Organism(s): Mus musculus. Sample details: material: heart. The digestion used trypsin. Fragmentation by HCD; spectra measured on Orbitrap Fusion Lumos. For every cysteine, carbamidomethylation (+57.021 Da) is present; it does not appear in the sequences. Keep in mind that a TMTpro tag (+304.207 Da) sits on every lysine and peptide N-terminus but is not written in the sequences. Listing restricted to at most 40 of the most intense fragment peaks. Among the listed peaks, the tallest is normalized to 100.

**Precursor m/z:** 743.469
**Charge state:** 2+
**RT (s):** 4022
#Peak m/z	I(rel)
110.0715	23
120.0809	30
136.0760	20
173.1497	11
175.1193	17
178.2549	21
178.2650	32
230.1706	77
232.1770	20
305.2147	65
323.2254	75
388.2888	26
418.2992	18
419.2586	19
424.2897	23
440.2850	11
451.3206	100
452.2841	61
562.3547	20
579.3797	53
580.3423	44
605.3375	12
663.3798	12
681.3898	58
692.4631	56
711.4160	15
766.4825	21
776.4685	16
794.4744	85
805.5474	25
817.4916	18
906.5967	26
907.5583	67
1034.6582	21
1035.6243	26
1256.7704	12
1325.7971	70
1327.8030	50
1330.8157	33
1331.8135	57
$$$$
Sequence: FQTLIQK (high); or FQTLLQK (very low)
I/L variants: identical fragment masses.
PTMs: only the fixed ones; Calculated mass: 1484.9212 Da; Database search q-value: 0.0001; Observed mass: 1484.923 Da
Interpreted peaks, taking the likeliest candidate: 451.3206 y1 | 794.4744 b4 | 907.5583 b5 | 305.2147 intact tag | 452.2841 b1 | 681.3898 b3 | 692.4631 y3 | 579.3797 y2 | 580.3423 b2 | 120.0809 immonium F | 906.5967 y5 | 1035.6243 b6 | 805.5474 y4 | 424.2897 a1 | 766.4825 a4 | 1034.6582 y6 | 562.3547 y2-NH3 | 776.4685 b4-H2O | 663.3798 b3-H2O